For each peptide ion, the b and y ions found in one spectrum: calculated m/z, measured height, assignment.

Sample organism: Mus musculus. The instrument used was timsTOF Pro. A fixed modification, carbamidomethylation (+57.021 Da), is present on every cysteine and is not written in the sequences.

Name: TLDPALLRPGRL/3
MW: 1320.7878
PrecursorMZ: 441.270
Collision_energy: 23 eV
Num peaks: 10
330.1660 11 b3
440.7662 26 b8++
442.2773 16 y4
448.2954 10 y8++
489.2926 18 b9++
496.8218 100 y9++
554.3353 53 y10++
598.3784 12 y5
610.8773 21 y11++
711.4624 10 y6

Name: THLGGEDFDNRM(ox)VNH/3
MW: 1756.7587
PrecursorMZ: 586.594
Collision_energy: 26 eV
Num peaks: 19
352.1979 55 b3
393.6874 45 y6++
409.2194 33 b4
466.2408 23 b5
516.2235 29 y4
524.7351 81 y8++
582.2485 51 y9++
595.2834 11 b6
672.3246 6 y5
675.2806 25 y11++
695.2962 28 b12++
703.7913 100 y12++
710.3104 40 b7
744.8304 49 b13++
760.3334 72 y13++
786.3676 30 y6
801.8519 36 b14++
972.4058 36 b9
1048.4629 28 y8

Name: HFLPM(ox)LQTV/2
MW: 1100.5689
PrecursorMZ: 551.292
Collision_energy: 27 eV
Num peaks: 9
347.1925 37 y3
398.2187 100 b3
495.2714 28 b4
642.3068 51 b5
704.3647 29 y6
755.3909 55 b6
817.4488 6 y7
883.4495 66 b7
984.4971 6 b8

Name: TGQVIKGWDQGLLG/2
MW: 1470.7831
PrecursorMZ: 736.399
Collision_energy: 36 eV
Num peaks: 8
386.2034 100 b4
499.2875 15 b5
627.3824 73 b6
684.4039 51 b7
870.4832 15 b8
973.5101 75 y9
985.5101 57 b9
1086.5942 73 y10

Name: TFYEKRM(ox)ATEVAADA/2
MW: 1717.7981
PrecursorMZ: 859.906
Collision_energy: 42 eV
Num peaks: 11
347.1561 65 y4
412.1867 100 b3
446.2245 86 y5
541.2293 90 b4
575.2672 65 y6
676.3148 22 y7
747.3519 50 y8
825.4254 45 b6
972.4608 44 b7
1043.4979 16 b8
1050.4884 14 y10

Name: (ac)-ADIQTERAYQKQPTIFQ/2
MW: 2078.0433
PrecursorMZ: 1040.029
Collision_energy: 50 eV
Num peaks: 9
407.2289 52 y3
571.2722 18 b5
605.3293 100 y5
733.3879 54 y6
856.4159 8 b7
861.4829 32 y7
927.4531 49 b8
989.5414 55 y8
1090.5164 20 b9

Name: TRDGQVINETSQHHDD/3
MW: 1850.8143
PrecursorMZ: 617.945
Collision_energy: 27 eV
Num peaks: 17
369.6437 62 y6++
420.1675 82 y7++
484.6888 45 y8++
507.2542 64 b9++
523.1896 37 y4
541.7103 60 y9++
557.7780 46 b10++
558.2631 74 b5
598.2523 86 y10++
651.2481 23 y5
657.3315 100 b6
738.2802 16 y6
770.4155 15 b7
839.3278 30 y7
884.4584 17 b8
968.3704 27 y8
1082.4133 48 y9

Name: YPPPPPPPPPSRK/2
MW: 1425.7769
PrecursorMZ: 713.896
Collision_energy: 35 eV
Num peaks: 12
358.1761 84 b3
455.2289 66 b4
487.2987 77 y4
552.2817 100 b5
584.3515 74 y5
649.3344 21 b6
681.4042 10 y6
746.3872 31 b7
778.4570 51 y7
875.5098 21 y8
972.5625 49 y9
1069.6152 21 y10

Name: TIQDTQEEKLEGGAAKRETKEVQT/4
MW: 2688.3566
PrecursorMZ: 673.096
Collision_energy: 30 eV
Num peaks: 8
343.1976 48 b3
458.2245 65 b4
659.3597 66 y12++
687.8704 78 y13++
752.3917 94 y14++
872.9813 75 y16++
993.0004 100 b18++
1073.5110 79 b9

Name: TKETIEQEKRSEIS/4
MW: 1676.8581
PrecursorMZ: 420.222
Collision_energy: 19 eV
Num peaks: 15
359.1925 34 b3
415.7163 45 b7++
460.2402 38 b4
480.2376 26 b8++
488.7565 58 y8++
544.2852 17 b9++
553.2778 100 y9++
573.3243 16 b5
591.3097 24 y5
609.8199 8 y10++
660.3437 29 y11++
702.3668 19 b6
730.3730 36 b12++
848.4472 9 y7
959.4680 16 b8

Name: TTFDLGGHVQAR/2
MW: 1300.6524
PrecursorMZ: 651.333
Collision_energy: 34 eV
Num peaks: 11
374.2146 100 y3
465.1980 53 b4
473.2831 81 y4
610.3420 77 y5
667.3635 74 y6
724.3849 90 y7
829.3839 100 b8
837.4689 52 y8
928.4523 63 b9
952.4959 34 y9
1099.5643 47 y10

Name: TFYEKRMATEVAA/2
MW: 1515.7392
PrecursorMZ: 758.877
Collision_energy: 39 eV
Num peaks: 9
412.1867 72 b3
490.2508 87 y5
541.2293 48 b4
692.3284 82 y7
825.4254 86 b6
848.4294 86 y8
956.4658 100 b7
976.5244 68 y9
1027.5029 58 b8

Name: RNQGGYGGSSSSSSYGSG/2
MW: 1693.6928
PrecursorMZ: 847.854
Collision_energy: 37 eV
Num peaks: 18
383.1561 88 y4
399.2099 31 b3
456.2314 54 b4
470.1881 65 y5
513.2528 57 b5
557.2202 65 y6
644.2522 93 y7
676.3162 70 b6
731.2842 82 y8
733.3376 35 b7
790.3591 100 b8
818.3163 35 y9
877.3911 38 b9
905.3483 32 y10
962.3698 45 y11
964.4232 78 b10
1019.3912 76 y12
1051.4552 47 b11

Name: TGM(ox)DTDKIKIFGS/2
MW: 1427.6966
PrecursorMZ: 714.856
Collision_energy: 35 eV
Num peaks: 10
310.1397 100 y3
421.1388 70 b4
522.1865 72 b5
551.3188 68 y5
664.4028 77 y6
792.4978 34 y7
878.3924 63 b8
907.5247 58 y8
1006.4874 86 b9
1008.5724 82 y9